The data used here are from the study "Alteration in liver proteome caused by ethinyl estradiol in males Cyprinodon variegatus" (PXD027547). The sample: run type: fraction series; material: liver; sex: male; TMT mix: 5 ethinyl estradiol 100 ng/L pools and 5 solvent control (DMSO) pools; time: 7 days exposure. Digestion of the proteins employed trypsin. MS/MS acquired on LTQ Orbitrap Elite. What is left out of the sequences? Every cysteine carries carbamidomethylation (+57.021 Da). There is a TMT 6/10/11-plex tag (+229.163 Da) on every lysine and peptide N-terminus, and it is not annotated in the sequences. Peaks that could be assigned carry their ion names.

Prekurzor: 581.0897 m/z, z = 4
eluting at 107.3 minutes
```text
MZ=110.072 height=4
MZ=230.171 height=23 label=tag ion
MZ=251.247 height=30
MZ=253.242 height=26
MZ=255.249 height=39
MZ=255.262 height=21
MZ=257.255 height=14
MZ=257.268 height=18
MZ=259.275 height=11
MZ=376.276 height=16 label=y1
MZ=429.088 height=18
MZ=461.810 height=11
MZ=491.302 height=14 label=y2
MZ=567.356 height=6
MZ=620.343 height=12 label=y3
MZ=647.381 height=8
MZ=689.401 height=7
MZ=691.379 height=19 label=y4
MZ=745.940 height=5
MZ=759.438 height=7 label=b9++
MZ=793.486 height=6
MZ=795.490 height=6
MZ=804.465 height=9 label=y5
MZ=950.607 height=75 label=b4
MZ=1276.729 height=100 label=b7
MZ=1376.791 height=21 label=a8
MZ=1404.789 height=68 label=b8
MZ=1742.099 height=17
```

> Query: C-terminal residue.
K = lysine.

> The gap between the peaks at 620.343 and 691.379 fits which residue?
The match is alanine (A): gap 71.036, residue mass 71.037.

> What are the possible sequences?
YSLKPNDQILAEDK (0.99)